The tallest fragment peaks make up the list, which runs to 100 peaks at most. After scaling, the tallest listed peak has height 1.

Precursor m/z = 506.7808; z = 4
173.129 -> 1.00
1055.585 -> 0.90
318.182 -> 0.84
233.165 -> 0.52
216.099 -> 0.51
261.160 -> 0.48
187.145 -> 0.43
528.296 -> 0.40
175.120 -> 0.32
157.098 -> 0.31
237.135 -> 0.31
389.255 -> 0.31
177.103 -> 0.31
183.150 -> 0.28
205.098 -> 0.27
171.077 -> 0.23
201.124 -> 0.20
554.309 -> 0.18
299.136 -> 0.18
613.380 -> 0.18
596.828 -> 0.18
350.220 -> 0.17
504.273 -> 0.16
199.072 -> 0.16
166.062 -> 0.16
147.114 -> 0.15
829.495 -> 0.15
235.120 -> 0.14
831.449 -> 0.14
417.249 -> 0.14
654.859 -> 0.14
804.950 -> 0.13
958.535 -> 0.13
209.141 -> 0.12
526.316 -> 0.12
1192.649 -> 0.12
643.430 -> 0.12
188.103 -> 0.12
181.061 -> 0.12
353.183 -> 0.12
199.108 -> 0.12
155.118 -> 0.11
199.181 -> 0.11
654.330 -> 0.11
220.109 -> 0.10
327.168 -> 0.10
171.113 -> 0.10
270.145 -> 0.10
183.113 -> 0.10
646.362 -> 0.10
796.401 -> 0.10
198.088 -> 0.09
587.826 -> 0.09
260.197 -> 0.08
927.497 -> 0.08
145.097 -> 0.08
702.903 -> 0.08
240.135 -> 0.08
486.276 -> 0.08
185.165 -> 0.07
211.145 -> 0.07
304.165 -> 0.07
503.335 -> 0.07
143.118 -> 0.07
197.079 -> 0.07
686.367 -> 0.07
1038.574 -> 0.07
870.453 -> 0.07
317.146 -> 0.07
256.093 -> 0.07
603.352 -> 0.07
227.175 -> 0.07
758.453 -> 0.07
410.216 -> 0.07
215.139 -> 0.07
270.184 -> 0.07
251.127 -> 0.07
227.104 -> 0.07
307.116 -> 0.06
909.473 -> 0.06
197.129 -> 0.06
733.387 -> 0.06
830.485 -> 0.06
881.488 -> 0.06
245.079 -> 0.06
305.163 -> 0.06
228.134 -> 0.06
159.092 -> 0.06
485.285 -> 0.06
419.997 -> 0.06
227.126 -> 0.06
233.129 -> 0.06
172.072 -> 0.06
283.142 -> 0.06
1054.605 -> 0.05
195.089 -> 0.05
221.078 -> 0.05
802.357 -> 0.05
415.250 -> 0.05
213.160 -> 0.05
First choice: TNTVGFIVHPEAN(+0.98)RVQIK
Chance of being right: 0.95
Formula: C90H146N26O27
Explained intensity: 34%
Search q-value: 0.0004
Source protein: Large ribosomal subunit protein uL23 (rplW, A0A0K2G9I7)
Residues: 25-42
Organism: Nitrospira moscoviensis
Order not shown by the fragments: T1-N2, G5-F6, R14-Q16
Annotated peaks: {"y1": 147.114, "a2": 188.103, "b2-H2O": 198.088, "b2-NH3": 199.072, "b2": 216.099, "y2": 260.197, "b3-H2O": 299.136, "VGF internal": 304.165, "b3": 317.146, "GFI internal": 318.182, "IVH internal": 350.220, "y7^2+": 415.250, "VGFI internal": 417.249, "y9^2+": 528.296, "y10-H2O^2+": 587.826, "y10^2+": 596.828, "y5": 643.430, "y11^2+": 646.362, "y12^2+": 702.903, "b7": 733.387, "y6": 758.453, "y14^2+": 804.950, "y7": 829.495, "y8": 958.535, "y9": 1055.585, "y10": 1192.649}

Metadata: Taxon: Nitrospira moscoviensis. Sample details: strain: M-1; genome: NZ_CP011801.1; material: cells; medium: NOB mineral salts medium with nitrite; setting: membrane bioreactor, steady state; extract: membrane protein fraction (DDM solubilised). The digesting enzyme was trypsin. Instrument | Q Exactive.